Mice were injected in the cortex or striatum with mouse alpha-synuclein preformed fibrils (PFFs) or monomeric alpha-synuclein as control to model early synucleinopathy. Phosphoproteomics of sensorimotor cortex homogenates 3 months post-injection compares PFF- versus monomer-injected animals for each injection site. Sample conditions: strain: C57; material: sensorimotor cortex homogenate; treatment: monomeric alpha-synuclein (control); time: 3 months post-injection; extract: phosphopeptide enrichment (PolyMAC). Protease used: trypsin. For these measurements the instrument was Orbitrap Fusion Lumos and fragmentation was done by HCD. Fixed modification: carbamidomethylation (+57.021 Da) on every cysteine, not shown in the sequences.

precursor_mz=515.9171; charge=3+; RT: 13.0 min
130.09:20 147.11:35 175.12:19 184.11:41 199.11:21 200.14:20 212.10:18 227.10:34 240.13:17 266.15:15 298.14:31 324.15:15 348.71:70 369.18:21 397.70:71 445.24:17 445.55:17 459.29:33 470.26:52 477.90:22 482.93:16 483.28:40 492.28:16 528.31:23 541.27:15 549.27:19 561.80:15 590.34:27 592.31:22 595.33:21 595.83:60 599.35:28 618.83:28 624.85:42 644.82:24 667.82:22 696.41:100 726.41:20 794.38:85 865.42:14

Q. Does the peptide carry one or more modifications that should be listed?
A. Yes. The peptide carries the following: phosphorylation on S11.

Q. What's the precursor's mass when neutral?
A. By the relation M = (m/z − 1.00728) × 3, M is 1544.729 Da.

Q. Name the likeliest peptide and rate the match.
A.
  NPPEAATAPAS[+79.9663]PKSK [98%]

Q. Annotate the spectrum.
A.
* 147.11 = y1
* 459.29 = y4
* 794.38 = y7
* 397.70 = y7^2+
* 865.42 = y8
* 667.82 = y13^2+
* 445.55 = y13^3+
* 477.90 = y14^3+
* 212.10 = b2
* 130.09 = y1-NH3
* 528.31 = y5-H3PO4
* 599.35 = y6-H3PO4
* 696.41 = y7-H3PO4
* 348.71 = y7-H3PO4^2+
* 618.83 = y13-H3PO4^2+
* 184.11 = a2
* 199.11 = internal PE-CO
* 227.10 = internal PE
* 240.13 = internal APA
* 298.14 = internal PEA
* 324.15 = internal PPE
* 369.18 = internal PEAA
* 541.27 = internal PEAATA